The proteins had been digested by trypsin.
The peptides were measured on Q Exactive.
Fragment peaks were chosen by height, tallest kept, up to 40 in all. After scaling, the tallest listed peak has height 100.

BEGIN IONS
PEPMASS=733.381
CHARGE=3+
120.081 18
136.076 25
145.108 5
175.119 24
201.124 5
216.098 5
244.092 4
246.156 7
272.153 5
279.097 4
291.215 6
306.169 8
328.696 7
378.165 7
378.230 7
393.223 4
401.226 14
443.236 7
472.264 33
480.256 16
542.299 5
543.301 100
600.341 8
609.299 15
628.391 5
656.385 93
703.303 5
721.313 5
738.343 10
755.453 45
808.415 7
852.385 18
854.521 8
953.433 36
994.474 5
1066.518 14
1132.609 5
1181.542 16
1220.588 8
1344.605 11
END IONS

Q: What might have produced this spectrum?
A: (+144.10)-GAQAAIVVYDITNEESFAR
Probability correct: 99%
Not ruled out: none

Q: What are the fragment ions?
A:
b5	543.301
b6	656.385
b7	755.453
y8	953.433
b4	472.264
imm(Y)	136.076
y1	175.119
y7	852.385
imm(F)	120.081
y10	1181.542
y4	480.256
y5	609.299
y9	1066.518
b3	401.226
y11	1344.605
y6	738.343
b8	854.521
y2	246.156
internal VYD	378.165
internal TN	216.098
y6-NH3	721.313
a6	628.391
b10	1132.609
cleaved tag	145.108
internal YD	279.097
y3	393.223
internal NE	244.092

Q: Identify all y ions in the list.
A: y1, y2, y3, y4, y5, y6, y7, y8, y9, y10 and y11.

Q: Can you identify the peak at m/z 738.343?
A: Ion y6 is the peak at m/z 738.343: the last 6 residues (EESFAR), charge 1+.